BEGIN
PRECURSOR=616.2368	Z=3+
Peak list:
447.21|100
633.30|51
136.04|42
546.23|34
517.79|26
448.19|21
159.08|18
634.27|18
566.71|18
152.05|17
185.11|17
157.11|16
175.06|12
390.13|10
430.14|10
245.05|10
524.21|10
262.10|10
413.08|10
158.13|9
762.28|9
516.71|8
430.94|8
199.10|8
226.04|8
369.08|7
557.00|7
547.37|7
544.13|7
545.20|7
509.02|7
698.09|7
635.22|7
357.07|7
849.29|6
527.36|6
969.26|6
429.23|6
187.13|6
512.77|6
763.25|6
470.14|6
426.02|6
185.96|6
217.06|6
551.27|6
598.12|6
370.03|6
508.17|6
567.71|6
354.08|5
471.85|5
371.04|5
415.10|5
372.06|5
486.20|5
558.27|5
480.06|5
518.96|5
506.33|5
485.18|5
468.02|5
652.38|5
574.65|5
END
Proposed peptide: LADDEGDS(ph)DSESVGQSR
Match confidence: 80%
Competing matches: LADDEGDSDS(ph)ESVGQSR, probability 15%
Protein: Tyrosine-protein kinase BAZ1B (Baz1b, Q9Z277)
Fragment ions, assuming the first:
| m/z | ion |
|---|---|
| 157.11 | a2 or y1-H2O |
| 175.06 | y1 |
| 185.11 | b2 |
| 245.05 | y2-NH3 |
| 262.10 | y2 |
| 390.13 | y3 |
| 415.10 | b4 |
| 429.23 | y4-H2O |
| 430.14 | y4-NH3 |
| 447.21 | y4 |
| 448.19 | y4 M+1 |
| 544.13 | b5 |
| 546.23 | y5 |
| 547.37 | y5 M+1 |
| 566.71 | y10++ |
| 574.65 | y11-H3PO4++ |
| 633.30 | y6 |
| 634.27 | y6 M+1 |
| 762.28 | y7 |
| 849.29 | y8 |

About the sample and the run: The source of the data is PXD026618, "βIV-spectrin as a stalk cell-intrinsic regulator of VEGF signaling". The origin of the sample is Mus musculus. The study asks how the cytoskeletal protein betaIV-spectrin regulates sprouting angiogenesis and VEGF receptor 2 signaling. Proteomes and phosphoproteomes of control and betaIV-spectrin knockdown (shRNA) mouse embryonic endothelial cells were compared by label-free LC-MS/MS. Cell lysates in-gel digested with trypsin or in-solution digested with sequential TiO2/Fe-NTA phosphopeptide enrichment (n=3 per group); nanoLC-ESI-MS/MS positive mode on Orbitrap Fusion Lumos; Mascot/Scaffold search, Progenesis label-free quantification. Conditions of this sample: material: endothelial cells; extract: phosphopeptide enrichment, TiO2. The measurements were made on Orbitrap Fusion Lumos. Fragment m/z values are accurate only to about 0.5.